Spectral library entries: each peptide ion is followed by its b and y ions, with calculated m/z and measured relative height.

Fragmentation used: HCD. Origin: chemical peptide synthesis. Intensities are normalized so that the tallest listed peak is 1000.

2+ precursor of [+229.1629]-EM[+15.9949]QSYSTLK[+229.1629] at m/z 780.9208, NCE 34
359.2128/800 "b1+" | 376.2757/1000 "y1+" | 489.3598/330 "y2+" | 506.2482/120 "b2+" | 590.4075/230 "y3+"
634.3068/70 "b3+" | 677.4395/340 "y4+" | 721.3388/80 "b4+" | 840.5028/190 "y5+" | 884.4022/40 "b5+"
927.5349/160 "y6+" | 971.4341/30 "b6+" | 1055.5934/110 "y7+" | 1072.4818/30 "b7+" | 1185.5659/30 "b8+"
1202.6288/20 "y8+"

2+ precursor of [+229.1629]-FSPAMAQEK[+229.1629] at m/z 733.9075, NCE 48
376.2757/490 "y1+" | 377.2386/1000 "b1+" | 464.2707/570 "b2+" | 505.3183/170 "y2+" | 561.3234/40 "b3+"
632.3605/330 "b4+" | 633.3769/130 "y3+" | 704.4140/70 "y4+" | 763.4010/110 "b5+" | 834.4381/30 "b6+"
835.4545/60 "y5+" | 906.4916/20 "y6+" | 962.4967/20 "b7+" | 1003.5444/30 "y7+"

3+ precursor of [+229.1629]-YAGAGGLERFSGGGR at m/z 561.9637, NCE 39
175.1190/430 "y1+" | 232.1404/50 "y2+" | 289.1619/50 "y3+" | 346.1833/250 "y4+" | 368.6961/480 "y7++"
393.2336/310 "b1+" | 433.2154/630 "y5+" | 464.2707/200 "b2+" | 489.7594/20 "y9++" | 518.2701/40 "y10++"
521.2921/450 "b3+" | 546.7809/90 "y11++" | 552.8036/290 "b9++" | 580.2838/730 "y6+" | 582.2994/80 "y12++"
592.3292/220 "b4+" | 610.8102/270 "y13++" | 626.3378/50 "b10++" | 646.3287/690 "y14++" | 649.3507/180 "b5+"
669.8538/90 "b11++" | 698.3646/110 "b12++" | 706.3721/1000 "b6+" | 726.8753/240 "b13++" | 736.3849/40 "y7+"
755.3860/450 "b14++" | 819.4562/230 "b7+" | 948.4988/120 "b8+"

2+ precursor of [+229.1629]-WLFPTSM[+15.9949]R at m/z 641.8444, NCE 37
175.1190/630 "y1+" | 416.2495/690 "b1+" | 529.3336/770 "b2+" | 607.2868/60 "y5+" | 676.4020/1000 "b3+"
754.3552/40 "y6+" | 773.4548/20 "b4+" | 867.4393/50 "y7+" | 874.5024/150 "b5+" | 961.5345/150 "b6+"
1108.5698/30 "b7+"

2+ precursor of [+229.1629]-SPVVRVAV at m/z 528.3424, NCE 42
118.0863/70 "y1+" | 189.1234/170 "y2+" | 288.1918/20 "y3+" | 317.2022/510 "b1+" | 370.2449/20 "y7++"
384.7501/590 "b5++" | 414.2550/30 "b2+" | 434.2843/80 "b6++" | 444.2929/90 "y4+" | 469.8029/60 "b7++"
513.3234/1000 "b3+" | 543.3613/90 "y5+" | 612.3918/290 "b4+" | 642.4297/40 "y6+" | 739.4825/490 "y7+"

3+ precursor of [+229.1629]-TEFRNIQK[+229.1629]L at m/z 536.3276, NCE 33
132.1019/20 "y1+" | 309.2128/20 "y3++" | 331.2179/50 "b1+" | 382.2186/240 "b4++" | 439.2401/130 "b5++"
460.2605/530 "b2+" | 489.3598/260 "y2+" | 495.7821/20 "b6++" | 500.8269/20 "y6++" | 559.8114/60 "b7++"
574.3611/1000 "y7++" | 607.3289/80 "b3+" | 617.4184/290 "y3+" | 638.8824/80 "y8++" | 844.5453/80 "y5+"